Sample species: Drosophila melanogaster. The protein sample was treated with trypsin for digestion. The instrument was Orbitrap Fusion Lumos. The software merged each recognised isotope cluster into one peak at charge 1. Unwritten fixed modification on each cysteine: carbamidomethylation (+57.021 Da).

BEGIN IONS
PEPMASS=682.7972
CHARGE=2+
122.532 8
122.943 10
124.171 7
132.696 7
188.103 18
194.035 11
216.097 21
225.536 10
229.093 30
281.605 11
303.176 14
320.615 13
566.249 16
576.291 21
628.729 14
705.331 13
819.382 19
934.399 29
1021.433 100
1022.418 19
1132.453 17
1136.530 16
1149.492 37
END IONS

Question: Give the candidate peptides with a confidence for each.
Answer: NTQSDNECLQR [99%]

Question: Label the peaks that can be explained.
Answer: 188.10 is a2, 216.10 is b2, 303.18 is y2, 566.25 is y9-H2O++, 576.29 is y4, 705.33 is y5, 819.38 is y6, 934.40 is y7, 1021.43 is y8, 1149.49 is y9

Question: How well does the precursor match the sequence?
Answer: Calc. m/z 682.7966, error +0.9 ppm.

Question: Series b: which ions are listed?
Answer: b2.

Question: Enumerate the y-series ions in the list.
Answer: y2, y4, y5, y6, y7, y8 and y9.